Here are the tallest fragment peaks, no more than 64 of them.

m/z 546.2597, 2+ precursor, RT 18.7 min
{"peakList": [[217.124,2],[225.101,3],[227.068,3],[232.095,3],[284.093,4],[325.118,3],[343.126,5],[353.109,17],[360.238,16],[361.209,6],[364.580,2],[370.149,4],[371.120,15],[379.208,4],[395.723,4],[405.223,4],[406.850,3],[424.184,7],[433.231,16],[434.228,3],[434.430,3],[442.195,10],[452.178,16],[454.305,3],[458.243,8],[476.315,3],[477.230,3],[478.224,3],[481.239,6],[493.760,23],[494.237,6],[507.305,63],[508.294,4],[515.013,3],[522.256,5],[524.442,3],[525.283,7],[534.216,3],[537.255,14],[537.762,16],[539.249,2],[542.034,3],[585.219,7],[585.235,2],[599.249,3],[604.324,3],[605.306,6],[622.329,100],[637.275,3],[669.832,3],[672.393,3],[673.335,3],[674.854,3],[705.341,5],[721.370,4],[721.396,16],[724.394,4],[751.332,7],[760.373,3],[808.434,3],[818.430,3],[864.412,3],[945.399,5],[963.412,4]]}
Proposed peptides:
1) (-17.03)-QDGSVDFGRK 99%
Modified residues: cyclisation to pyroglutamate on the N-terminus; Precursor mass error: +0.5 ppm; Share of listed intensity explained: 63%; Cleavages seen: 7 of 9; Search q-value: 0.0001; Precursor neutral mass: 1090.505 Da; Order not shown by the fragments: Q1-D2, G8-R9
Matched peaks:
622.329: y5
507.305: y4
353.109: b4-H2O
360.238: y3
537.762: precursor-H2O++ isotope
721.396: y6
452.178: b5-H2O
433.231: y8++
371.120: b4
537.255: precursor-H2O++
585.219: b6
361.209: y6++
605.306: y5-NH3
945.399: b9
343.126: a4
227.068: b2
604.324: y5-H2O
808.434: y7

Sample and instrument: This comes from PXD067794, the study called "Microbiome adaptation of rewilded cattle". Sample organism: Bos taurus. Experimental condition: material: feces; setting: rewilded free-ranging herd, forest and coastal foraging; extract: microbial cell protein, in-gel tryptic digest. Proteolysis was carried out with trypsin. Data were collected on timsTOF Pro.